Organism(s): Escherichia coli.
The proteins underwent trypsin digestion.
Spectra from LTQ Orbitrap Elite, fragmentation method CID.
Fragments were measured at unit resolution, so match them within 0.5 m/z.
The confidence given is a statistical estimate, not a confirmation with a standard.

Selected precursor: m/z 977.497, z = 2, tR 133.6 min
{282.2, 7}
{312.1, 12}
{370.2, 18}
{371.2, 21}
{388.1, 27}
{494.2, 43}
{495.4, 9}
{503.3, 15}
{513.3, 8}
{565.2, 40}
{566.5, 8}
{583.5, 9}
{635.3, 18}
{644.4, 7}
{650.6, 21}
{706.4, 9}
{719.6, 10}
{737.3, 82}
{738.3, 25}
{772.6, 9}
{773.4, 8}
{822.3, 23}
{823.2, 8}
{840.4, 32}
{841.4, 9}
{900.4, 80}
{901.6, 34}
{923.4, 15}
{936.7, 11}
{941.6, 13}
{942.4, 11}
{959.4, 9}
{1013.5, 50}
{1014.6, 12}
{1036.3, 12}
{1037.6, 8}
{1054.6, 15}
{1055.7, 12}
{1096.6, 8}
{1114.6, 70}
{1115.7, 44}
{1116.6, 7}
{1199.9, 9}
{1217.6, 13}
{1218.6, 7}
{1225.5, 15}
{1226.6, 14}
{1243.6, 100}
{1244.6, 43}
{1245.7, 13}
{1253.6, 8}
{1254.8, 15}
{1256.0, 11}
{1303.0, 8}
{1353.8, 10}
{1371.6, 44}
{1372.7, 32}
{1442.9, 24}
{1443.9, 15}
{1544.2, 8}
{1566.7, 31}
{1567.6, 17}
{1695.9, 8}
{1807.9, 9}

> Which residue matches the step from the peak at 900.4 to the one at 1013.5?
The interval measures 113.1 and matches leucine or isoleucine (L/I), residue mass 113.1.

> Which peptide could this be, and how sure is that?
[Gln->pyro-Glu]-QAVETAKETLYSFDQLK
Assignment confidence: very strong

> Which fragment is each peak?
282.2 b3
370.2 y3-H2O
371.2 y3-NH3
494.2 b5-H2O
495.4 b5-H2O 13C
503.3 y4
565.2 b6-H2O
737.3 y6
738.3 y6 13C
772.6 y13(2+)
822.3 b8-H2O
823.2 b8-H2O 13C
840.4 b8
841.4 b8 13C
900.4 y7
923.4 b9-H2O
1013.5 y8
1014.6 y8 13C
1037.6 b10-NH3
1054.6 b10
1055.7 b10 13C
1096.6 y9-H2O
1114.6 y9
1115.7 y9 13C
1217.6 b11
1218.6 b11 13C
1225.5 y10-H2O
1243.6 y10
1244.6 y10 13C
1353.8 y11-H2O
1371.6 y11
1372.7 y11 13C
1442.9 y12
1443.9 y12 13C
1566.7 b14
1567.6 b14 13C
1807.9 b16